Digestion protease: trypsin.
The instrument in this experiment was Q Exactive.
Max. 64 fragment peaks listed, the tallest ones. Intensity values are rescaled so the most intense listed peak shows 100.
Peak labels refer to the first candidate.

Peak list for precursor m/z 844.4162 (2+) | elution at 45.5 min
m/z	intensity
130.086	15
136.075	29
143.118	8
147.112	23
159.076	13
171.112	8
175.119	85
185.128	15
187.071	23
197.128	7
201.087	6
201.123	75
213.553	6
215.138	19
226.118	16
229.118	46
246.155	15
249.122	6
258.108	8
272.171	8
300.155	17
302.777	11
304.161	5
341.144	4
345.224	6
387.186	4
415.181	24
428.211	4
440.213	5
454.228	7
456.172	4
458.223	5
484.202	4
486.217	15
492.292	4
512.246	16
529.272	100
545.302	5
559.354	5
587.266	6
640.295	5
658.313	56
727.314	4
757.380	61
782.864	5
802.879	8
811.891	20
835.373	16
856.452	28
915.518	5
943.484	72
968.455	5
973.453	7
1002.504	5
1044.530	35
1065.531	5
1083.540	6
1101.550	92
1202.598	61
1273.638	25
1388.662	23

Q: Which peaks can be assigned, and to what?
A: 175.12 (y1+); 304.16 (y2+); 529.27 (y4+); 658.31 (y5+); 757.38 (y6+); 856.45 (y7+); 943.48 (y8+); 1044.53 (y9+); 1101.55 (y10+); 1202.60 (y11+); 1273.64 (y12+); 1388.66 (y13+); 229.12 (b2+); 300.16 (b3+); 415.18 (b4+); 486.22 (b5+); 587.27 (b6+); 512.25 (y4-NH3+); 1083.54 (y10-H2O+); 201.12 (a2+); 387.19 (a4+); 458.22 (a5+); 159.08 (internal TG); 185.13 (internal LA); 187.07 (internal AD); 226.12 (internal PQ); 258.11 (internal QE); 454.23 (internal VEPQ); 484.20 (internal EPQE)

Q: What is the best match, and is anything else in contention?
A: DLADATGTSVVEPQER
Confidence: very strong

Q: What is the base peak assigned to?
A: At m/z 529.272 the ion is y4+, which denotes the last 4 residues (PQER), charge 1+.